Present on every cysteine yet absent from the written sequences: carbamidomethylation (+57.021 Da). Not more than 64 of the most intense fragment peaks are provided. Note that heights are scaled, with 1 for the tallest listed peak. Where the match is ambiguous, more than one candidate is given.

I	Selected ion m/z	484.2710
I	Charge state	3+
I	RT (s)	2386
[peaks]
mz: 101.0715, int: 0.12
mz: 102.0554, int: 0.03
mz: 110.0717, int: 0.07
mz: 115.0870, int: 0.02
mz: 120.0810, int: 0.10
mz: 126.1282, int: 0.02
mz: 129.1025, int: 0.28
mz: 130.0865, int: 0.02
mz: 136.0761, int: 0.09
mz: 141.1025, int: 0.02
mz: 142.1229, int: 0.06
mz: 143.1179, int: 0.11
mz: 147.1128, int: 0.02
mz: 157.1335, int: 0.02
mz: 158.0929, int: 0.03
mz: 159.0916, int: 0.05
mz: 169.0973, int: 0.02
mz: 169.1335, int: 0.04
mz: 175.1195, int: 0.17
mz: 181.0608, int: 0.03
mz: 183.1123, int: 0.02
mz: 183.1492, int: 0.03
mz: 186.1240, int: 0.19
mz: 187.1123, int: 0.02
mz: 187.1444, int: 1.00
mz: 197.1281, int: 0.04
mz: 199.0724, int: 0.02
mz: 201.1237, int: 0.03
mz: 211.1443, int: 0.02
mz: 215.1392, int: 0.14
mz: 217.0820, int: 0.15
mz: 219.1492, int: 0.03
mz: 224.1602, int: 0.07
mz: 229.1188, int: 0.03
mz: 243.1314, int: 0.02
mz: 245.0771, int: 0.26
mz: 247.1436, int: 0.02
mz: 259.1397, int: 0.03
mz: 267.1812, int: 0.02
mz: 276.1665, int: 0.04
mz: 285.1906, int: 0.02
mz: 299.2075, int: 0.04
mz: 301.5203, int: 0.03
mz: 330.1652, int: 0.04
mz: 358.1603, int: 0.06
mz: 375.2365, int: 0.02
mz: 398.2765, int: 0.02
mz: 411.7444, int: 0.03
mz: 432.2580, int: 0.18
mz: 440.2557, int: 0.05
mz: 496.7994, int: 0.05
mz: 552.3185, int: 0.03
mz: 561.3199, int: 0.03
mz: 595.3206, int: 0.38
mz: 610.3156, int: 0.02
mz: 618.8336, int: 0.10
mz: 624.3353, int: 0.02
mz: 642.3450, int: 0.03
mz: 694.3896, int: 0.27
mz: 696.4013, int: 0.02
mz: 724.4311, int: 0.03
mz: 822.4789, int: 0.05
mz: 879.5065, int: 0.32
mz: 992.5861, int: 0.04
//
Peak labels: 102.06 immonium E, 136.08 immonium Y, 158.09 y1-NH3, 175.12 y1, 183.11 internal-VT-H2O, 186.12 internal-GK, 187.14 a2, 197.13 b2-H2O, 201.12 internal-VT, 215.14 b2, 217.08 internal-DE-CO, 229.12 internal-LD, 245.08 internal-DE, 259.14 y2-NH3, 276.17 y2, 285.19 internal-GKV, 299.21 internal-IGK, 330.17 b3, 358.16 internal-LDE, 375.24 y3, 398.28 internal-IGKV, 411.74 y7 2+, 432.26 y4, 440.26 y8 2+, 496.80 y9 2+, 552.32 y10-H2O 2+, 561.32 y10 2+, 595.32 y5, 610.32 y11-NH3 2+, 618.83 y11 2+, 694.39 y6, 822.48 y7, 879.51 y8, 992.59 y9
First choice: TLDEIGKVYGVTR
Estimated confidence: 0.99
Close rivals: none in contention
Mods: none | Formula: C64H107N17O21 | Mass error: +5.8 ppm | Share of listed intensity explained: 74% | Backbone bonds with an ion: 11 of 12 | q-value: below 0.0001 | Source protein: RNA polymerase sigma factor SigA (sigA, A0ABY6ID11) | Position in protein: 478-490 | Protein's organism: Streptomyces peucetius | Observed mass: 1449.791 Da | Stretches of unproven order: T1-L2

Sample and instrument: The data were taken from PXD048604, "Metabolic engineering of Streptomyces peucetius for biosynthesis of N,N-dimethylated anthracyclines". The sample was prepared from Streptomyces peucetius subsp. caesius. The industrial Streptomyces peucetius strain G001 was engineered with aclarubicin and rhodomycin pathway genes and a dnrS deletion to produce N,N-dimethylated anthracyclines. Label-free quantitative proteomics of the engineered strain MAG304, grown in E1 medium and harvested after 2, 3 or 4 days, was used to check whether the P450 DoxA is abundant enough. The protease used was trypsin. Spectra from Q Exactive HF, fragmentation method HCD.